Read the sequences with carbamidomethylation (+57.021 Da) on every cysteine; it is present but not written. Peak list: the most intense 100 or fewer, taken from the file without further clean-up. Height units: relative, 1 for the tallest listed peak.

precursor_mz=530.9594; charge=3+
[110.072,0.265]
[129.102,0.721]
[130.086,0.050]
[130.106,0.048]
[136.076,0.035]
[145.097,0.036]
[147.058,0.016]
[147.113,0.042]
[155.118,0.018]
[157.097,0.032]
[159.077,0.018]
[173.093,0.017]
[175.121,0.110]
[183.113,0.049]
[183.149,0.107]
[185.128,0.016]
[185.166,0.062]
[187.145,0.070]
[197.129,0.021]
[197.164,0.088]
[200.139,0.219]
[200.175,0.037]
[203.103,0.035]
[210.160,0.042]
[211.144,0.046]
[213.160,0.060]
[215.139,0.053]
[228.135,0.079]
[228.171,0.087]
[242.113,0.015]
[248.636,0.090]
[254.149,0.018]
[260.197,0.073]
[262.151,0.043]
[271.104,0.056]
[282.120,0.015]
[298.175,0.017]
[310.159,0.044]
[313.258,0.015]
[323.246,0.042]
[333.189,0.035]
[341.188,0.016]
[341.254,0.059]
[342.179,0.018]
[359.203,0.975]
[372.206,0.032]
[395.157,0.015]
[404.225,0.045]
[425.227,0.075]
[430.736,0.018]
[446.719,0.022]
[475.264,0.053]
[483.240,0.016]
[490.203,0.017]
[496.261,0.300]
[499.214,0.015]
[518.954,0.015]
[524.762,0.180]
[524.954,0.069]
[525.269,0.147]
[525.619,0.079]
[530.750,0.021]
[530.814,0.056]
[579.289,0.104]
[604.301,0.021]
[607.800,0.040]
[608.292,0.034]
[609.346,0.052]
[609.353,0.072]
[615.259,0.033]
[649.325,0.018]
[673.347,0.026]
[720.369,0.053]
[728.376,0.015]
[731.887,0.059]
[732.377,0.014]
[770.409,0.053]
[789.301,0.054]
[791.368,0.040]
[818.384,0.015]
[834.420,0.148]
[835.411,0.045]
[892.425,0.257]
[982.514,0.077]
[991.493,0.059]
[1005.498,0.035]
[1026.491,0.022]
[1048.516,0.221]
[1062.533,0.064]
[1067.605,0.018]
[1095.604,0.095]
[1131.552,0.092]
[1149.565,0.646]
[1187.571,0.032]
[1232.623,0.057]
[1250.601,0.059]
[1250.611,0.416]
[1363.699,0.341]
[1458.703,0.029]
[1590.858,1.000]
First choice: KVLTTGVN(-17.03)GELHPSR
Reliability: leaning, 70%
Neutral mass: 1589.856 Da
Interpreted peaks: 1590.858 p, 359.203 y3, 129.102 internal-GV-CO, 1149.565 y11, 1250.611 y12, 1363.699 y13, 496.261 y4, 110.072 imm(H), 892.425 y8, 1048.516 y10, 524.762 y10(2+), 175.121 y1, 1095.604 b11, 1131.552 y11-H2O, 248.636 y4(2+), 228.171 b2, 982.514 b10, 187.145 internal-LT-CO, 524.954 p-H2O(3+), 185.166 internal-VL-CO, 213.160 internal-VL, 341.254 b3, 991.493 y9, 731.887 y14(2+), 215.139 internal-LT, 609.346 y5, 130.106 internal-GV-CO M+1, 211.144 b2-NH3, 262.151 y2, 323.246 b3-H2O, 210.160 b2-H2O, 200.175 a2, 203.103 internal-TT, 157.097 internal-GV, 673.347 y13-H2O(2+), 446.719 y8(2+), 197.129 internal-LT-H2O, 1067.605 a11, 342.179 y3-NH3, 159.077 internal-TG, 313.258 a3

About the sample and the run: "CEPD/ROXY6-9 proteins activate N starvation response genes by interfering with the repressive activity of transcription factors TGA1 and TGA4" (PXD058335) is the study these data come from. The specimen is from Arabidopsis thaliana. Conditions of this sample: strain: Col-0; material: root; treatment: biotin 150 µM, 1 h; extract: streptavidin pull-down of biotinylated proteins. enzyme=trypsin. The instrument was Q Exactive HF. These are deconvoluted peaks, so an ion of higher charge, the precursor included, can appear at its 1+ m/z.